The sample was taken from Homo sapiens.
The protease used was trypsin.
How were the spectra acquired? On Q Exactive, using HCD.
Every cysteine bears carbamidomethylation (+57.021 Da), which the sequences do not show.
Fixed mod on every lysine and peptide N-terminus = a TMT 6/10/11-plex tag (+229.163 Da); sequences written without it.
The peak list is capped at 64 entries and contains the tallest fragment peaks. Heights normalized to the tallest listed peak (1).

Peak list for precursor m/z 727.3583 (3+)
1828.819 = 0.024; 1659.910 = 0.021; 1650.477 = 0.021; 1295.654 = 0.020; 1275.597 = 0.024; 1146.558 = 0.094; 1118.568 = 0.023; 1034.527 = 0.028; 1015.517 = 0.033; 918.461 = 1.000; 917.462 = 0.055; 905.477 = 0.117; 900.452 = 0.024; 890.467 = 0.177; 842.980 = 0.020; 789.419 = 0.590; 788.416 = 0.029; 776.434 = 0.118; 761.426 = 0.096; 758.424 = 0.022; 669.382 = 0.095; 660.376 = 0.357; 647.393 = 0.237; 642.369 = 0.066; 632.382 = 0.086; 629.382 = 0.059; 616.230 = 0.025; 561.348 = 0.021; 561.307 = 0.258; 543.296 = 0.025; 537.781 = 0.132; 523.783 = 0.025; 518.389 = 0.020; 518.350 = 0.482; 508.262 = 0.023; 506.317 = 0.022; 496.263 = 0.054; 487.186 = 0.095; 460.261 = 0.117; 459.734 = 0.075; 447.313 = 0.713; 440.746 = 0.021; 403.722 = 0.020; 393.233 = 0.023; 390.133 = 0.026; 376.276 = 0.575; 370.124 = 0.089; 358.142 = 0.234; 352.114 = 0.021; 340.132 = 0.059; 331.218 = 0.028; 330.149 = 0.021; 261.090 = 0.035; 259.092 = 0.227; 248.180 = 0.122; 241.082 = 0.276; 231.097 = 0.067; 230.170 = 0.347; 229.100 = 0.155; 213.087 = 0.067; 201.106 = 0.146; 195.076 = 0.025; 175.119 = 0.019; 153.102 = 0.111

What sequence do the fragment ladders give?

From precursor m/z 727.3583 and charge 3+, the neutral mass comes to 2179.053 Da.

y series, reading in from the C-terminus, initial value water plus a proton (19.018):
y1 376.276: +357.258 = K(+229.16)
y2 447.313: +71.037 = A
y3 518.350: +71.037 = A
y4 647.393: +129.043 = E
y5 776.434: +129.041 = E
y6 905.477: +129.043 = E
y7 1034.527: +129.050 = E
From the last y ion up to MH+: 1145.53 = residues left unassigned

b series, N-terminal residue first, counted from a proton (1.007):
b1 331.218: +330.211 = T with the terminal +229.16
b2 460.261: +129.043 = E
b3 561.307: +101.046 = T
b4 660.376: +99.069 = V
b5 789.419: +129.043 = E
b6 918.461: +129.042 = E
b7 1015.517: +97.056 = P
b8 1146.558: +131.041 = M
b9 1275.597: +129.039 = E

The matching peptide is TETVEEPMEEEEAAK; 2179.061 Da is its calculated mass.

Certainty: almost certain, 99%
Annotated peaks:
| m/z | ion |
|---|---|
| 376.276 | y1 |
| 447.313 | y2 |
| 518.350 | y3 |
| 647.393 | y4 |
| 776.434 | y5 |
| 905.477 | y6 |
| 1034.527 | y7 |
| 331.218 | b1 |
| 460.261 | b2 |
| 561.307 | b3 |
| 660.376 | b4 |
| 789.419 | b5 |
| 918.461 | b6 |
| 1015.517 | b7 |
| 1146.558 | b8 |
| 1275.597 | b9 |
| 629.382 | y4-H2O |
| 758.424 | y5-H2O |
| 543.296 | b3-H2O |
| 642.369 | b4-H2O |
| 900.452 | b6-H2O |
| 632.382 | a4 |
| 761.426 | a5 |
| 890.467 | a6 |
| 201.106 | int. PM-CO |
| 213.087 | int. ET-H2O |
| 229.100 | int. PM |
| 231.097 | int. ET |
| 241.082 | int. EE-H2O |
| 259.092 | int. EE |
| 261.090 | int. ME |
| 340.132 | int. EPM-H2O |
| 358.142 | int. EPM |
| 390.133 | int. MEE |
| 487.186 | int. EEPM |
| 616.230 | int. PMEEE |
| 230.170 | tag ion |